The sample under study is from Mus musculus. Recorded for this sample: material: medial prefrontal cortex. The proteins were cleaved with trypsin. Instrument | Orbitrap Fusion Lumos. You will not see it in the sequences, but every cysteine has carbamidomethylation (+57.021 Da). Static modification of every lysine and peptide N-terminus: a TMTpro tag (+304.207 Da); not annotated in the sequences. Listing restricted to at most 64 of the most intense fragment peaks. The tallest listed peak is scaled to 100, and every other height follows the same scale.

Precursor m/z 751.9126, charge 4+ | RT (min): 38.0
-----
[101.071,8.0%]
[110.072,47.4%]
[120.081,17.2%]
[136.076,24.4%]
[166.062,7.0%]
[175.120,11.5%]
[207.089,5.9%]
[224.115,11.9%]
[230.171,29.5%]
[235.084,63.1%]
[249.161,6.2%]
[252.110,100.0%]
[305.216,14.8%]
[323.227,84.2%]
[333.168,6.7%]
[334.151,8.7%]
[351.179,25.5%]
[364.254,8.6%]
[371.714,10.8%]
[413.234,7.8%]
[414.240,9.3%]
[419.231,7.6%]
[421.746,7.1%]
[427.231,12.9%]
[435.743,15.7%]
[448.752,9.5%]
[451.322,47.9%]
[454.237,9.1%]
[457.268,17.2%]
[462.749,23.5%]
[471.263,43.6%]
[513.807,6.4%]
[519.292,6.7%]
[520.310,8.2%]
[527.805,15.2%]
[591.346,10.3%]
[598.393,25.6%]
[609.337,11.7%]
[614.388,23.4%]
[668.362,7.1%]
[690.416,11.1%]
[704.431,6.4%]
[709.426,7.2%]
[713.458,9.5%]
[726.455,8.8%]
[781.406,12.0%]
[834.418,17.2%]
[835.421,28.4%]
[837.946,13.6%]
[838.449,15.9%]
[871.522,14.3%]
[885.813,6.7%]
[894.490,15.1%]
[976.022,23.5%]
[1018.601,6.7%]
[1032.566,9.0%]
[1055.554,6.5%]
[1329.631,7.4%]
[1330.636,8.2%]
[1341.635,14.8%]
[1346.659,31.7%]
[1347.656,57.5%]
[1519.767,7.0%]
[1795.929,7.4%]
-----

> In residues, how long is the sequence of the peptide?
Residues: 20.

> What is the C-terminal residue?
Lysine (K).

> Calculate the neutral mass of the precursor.
It comes to 3003.621 Da, via (m/z − 1.00728) × 4.

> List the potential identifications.
NHVSQAIYLLANRDESYQFK (secure, 99%)

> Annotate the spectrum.
451.322 -> y1, 598.393 -> y2, 726.455 -> y3, 781.406 -> y10(2+), 837.946 -> y11(2+), 894.490 -> y12(2+), 976.022 -> y13(2+), 1032.566 -> y14(2+), 371.714 -> b4(2+), 435.743 -> b5(2+), 471.263 -> b6(2+), 527.805 -> b7(2+), 609.337 -> b8(2+), 709.426 -> y3-NH3, 427.231 -> b5-NH3(2+), 462.749 -> b6-NH3(2+), 519.292 -> b7-NH3(2+), 101.071 -> imm. Q, 110.072 -> imm. H, 120.081 -> imm. F, 136.076 -> imm. Y, 305.216 -> tag ion, 838.449 -> y11(2+) iso1

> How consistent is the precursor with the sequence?
Calculated m/z: 751.9089; error: +5.0 ppm.

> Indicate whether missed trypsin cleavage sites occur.
1, namely after R13.